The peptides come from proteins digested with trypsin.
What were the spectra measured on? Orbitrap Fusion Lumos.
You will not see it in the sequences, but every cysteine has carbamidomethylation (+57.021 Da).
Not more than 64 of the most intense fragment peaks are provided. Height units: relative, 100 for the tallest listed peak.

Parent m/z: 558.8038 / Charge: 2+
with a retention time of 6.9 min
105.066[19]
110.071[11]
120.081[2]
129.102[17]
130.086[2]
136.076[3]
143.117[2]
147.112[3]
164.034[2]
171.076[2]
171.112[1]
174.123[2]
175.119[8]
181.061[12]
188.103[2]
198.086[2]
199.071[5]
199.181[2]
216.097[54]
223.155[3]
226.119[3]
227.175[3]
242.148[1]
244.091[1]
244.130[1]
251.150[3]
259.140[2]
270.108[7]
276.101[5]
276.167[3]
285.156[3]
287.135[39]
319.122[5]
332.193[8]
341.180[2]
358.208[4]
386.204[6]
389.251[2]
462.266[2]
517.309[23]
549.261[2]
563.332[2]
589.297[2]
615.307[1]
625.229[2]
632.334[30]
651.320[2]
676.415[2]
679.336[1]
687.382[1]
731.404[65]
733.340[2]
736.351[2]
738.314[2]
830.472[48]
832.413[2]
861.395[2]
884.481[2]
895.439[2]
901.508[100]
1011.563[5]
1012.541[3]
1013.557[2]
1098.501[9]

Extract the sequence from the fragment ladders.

The uncharged mass of the precursor at m/z 558.8038 (2+) is 1115.593 Da.

Beginning at water plus a proton (19.018), read the y ions from the C-terminus:
y1 175.119: +156.101 = R
y2 276.167: +101.048 = T
y3 389.251: +113.084 = L/I
y4 517.309: +128.058 = Q
y5 632.334: +115.025 = D
y6 731.404: +99.070 = V
y7 830.472: +99.068 = V
y8 901.508: +71.036 = A
Going from the last y ion to the whole peptide (MH+): 215.09 = a gap that fits N + T, or Q + S (order open)

We read the b series from the N-terminus, starting from a proton (1.007):
b2 216.097: +215.090 = a gap that fits N + T, or Q + S (order open)
b3 287.135: +71.038 = A
b4 386.204: +99.069 = V

Together the steps give [gap 215.090]AVVDQLTR, with each open stretch written as its mass. Leu and Ile weigh the same, so both are written L.

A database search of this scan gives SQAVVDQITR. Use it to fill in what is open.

Gap 215.090 -> SQ (215.091)
The peptide's calculated mass is 1115.593 Da.

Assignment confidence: 99%
Peak identities:
internal AV-CO 143.117
internal AV 171.112
y1 175.119
a2 188.103
b2-H2O 198.086
b2-NH3 199.071
b2 216.097
internal QI 242.148
internal DQ 244.091
a3 259.140
b3-NH3 270.108
y2 276.167
b3 287.135
a4 358.208
b4 386.204
y3 389.251
y4 517.309
y5-NH3 615.307
y5 632.334
y6 731.404
y7 830.472
y8-NH3 884.481
y8 901.508
y9-H2O 1011.563
y9-NH3 1012.541